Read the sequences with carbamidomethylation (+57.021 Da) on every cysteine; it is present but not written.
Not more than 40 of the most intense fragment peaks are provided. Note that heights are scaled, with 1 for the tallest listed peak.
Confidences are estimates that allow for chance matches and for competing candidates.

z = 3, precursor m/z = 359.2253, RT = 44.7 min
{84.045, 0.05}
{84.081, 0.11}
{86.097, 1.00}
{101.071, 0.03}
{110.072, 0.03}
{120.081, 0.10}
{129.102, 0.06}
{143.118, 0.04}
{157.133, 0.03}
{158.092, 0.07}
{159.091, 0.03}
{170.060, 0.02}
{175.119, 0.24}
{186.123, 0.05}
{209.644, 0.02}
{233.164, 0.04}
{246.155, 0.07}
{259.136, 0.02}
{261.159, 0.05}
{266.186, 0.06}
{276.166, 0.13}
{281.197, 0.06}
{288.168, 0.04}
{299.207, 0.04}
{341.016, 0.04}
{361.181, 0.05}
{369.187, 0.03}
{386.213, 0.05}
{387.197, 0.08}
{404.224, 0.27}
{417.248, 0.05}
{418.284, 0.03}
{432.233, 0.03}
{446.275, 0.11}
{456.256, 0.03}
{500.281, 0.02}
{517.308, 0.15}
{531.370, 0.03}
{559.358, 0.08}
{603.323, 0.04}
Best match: GKLFILQTR
Reliability: 99%
PTMs: none
Chemical formula: C50H86N14O12
Theoretical neutral mass: 1074.6550 Da
Precursor error: -0.8 ppm
Intensity explained: 79%
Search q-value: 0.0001
Peak assignments:
  84.045 imm Q-NH3
  84.081 imm K-NH3
  86.097 imm L/I
  101.071 imm Q
  120.081 imm F
  158.092 y1-NH3
  175.119 y1
  186.123 b2
  233.164 internal LF-CO
  259.136 y2-NH3
  261.159 internal LF
  276.166 y2
  281.197 b3-H2O
  299.207 b3
  386.213 y3-H2O
  387.197 y3-NH3
  404.224 y3
  446.275 b4
  500.281 y4-NH3
  517.308 y4
  559.358 b5

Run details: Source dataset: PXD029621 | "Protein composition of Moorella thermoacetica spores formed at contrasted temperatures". The sample comes from Moorella thermoacetica ATCC 39073. Conditions of this sample: strain: ATCC 39073; material: spores; treatment: sporulation at 55 °C; medium: meat liver agar; extract: total spore protein extract. The digest was prepared with trypsin. Mass spectrometer Exactive Plus, fragmentation HCD.